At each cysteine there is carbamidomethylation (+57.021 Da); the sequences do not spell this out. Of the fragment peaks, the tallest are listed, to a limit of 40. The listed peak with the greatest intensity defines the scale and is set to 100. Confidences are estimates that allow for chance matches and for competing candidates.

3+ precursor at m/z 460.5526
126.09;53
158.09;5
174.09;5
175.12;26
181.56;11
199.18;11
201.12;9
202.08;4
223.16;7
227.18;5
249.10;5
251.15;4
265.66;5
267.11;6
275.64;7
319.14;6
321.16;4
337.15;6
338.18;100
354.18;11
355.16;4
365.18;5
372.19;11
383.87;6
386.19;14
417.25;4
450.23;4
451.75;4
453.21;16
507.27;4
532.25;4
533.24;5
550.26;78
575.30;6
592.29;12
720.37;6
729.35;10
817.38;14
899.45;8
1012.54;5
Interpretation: unidentified
Observed mass: 1378.636 Da

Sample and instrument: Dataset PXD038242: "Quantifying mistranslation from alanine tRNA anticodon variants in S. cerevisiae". The analysed material came from Saccharomyces cerevisiae. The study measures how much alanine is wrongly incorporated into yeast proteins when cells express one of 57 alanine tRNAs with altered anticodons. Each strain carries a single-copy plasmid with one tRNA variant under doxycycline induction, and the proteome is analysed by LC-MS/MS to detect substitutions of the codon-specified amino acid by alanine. Recorded for this sample: material: cells; medium: medium lacking leucine and uracil. Proteins were proteolysed with trypsin. Run on Orbitrap Eclipse, fragmented with HCD.